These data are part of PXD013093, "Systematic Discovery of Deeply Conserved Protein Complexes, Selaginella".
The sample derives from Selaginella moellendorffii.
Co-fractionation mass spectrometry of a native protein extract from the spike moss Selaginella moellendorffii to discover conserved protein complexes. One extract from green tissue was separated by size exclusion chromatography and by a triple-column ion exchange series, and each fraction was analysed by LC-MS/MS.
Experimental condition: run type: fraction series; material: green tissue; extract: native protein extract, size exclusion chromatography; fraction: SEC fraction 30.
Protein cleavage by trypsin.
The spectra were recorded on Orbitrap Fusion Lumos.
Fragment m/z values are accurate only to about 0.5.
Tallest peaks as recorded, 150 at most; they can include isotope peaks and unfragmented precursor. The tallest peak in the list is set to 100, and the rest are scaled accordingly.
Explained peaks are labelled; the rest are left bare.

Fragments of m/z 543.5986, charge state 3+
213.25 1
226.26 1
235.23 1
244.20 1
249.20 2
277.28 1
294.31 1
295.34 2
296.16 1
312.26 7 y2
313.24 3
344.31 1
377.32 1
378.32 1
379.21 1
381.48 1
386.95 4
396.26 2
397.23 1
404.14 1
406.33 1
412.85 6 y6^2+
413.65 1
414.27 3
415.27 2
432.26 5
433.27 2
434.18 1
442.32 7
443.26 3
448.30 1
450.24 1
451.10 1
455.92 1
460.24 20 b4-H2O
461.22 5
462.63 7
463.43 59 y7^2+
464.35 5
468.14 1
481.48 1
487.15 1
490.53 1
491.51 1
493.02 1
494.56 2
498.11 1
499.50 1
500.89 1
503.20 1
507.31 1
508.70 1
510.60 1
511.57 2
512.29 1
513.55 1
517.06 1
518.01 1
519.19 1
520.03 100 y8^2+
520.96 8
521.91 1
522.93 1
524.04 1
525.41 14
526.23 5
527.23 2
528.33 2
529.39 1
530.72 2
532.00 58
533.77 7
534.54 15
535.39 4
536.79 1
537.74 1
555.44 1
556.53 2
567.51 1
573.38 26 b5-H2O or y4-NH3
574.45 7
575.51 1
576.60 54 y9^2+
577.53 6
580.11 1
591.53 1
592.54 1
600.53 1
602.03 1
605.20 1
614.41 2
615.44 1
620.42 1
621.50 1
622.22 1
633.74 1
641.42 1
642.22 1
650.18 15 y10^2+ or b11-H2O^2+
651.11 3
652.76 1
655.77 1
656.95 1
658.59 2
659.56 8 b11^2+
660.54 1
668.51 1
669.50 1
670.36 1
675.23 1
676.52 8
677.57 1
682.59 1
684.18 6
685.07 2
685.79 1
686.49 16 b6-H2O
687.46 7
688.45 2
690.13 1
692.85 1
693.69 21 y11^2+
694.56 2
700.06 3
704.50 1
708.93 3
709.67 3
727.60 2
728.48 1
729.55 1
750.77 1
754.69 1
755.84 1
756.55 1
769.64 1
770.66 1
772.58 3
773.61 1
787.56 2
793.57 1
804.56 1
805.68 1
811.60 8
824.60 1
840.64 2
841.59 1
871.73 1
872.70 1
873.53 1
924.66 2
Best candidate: ENSFLITHPYDHR
Confidence in the match: 0.99
Mods: none
Formula: C73H105N21O22
Precursor mass error: -0.2 ppm
Matched intensity: 51%
Precursor neutral mass: 1627.774 Da
Order not shown by the fragments: E1-N2, S3-F4, H8-D11, H12-R13